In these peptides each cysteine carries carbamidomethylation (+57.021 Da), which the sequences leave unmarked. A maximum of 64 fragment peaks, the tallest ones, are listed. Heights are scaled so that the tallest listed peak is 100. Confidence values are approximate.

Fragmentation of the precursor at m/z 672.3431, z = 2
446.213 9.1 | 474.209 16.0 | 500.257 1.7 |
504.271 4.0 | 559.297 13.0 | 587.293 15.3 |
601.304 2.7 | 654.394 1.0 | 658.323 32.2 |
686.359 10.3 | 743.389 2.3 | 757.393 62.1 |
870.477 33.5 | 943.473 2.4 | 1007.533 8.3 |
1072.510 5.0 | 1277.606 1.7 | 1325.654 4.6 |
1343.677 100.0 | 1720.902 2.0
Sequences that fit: {"(pyro)-QPQHIVGTGGNPR": "99%"}
Modifications: cyclisation to pyroglutamate on the N-terminus
Chemical formula: C57H90N20O18
Theoretical neutral mass: 1342.6742 Da
Error: -1.9 ppm
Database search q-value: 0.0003
Source protein: Uncharacterized protein (LOC112275300, A9SPD2)
Position in protein: 115-127
Organism: Physcomitrium patens
Measured neutral mass: 1342.672 Da
Residues whose order the peaks leave open: Q1-Q3, G9-N11, P12-R13
Fragment ions:
446.213 9.1 a4 | 474.209 16.0 b4 | 500.257 1.7 y5 |
504.271 4.0 y10++ | 559.297 13.0 y11-H2O++ | 587.293 15.3 b5 |
601.304 2.7 y6 | 654.394 1.0 ? | 658.323 32.2 y7 |
686.359 10.3 b6 | 743.389 2.3 b7 | 757.393 62.1 y8 |
870.477 33.5 y9 | 943.473 2.4 ? | 1007.533 8.3 y10 |
1072.510 5.0 b11 | 1277.606 1.7 ? | 1325.654 4.6 ? |
1343.677 100.0 p | 1720.902 2.0 ?

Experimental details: Organism of origin: Physcomitrium patens. The peptides come from proteins digested with trypsin. Instrument = LTQ Orbitrap Velos.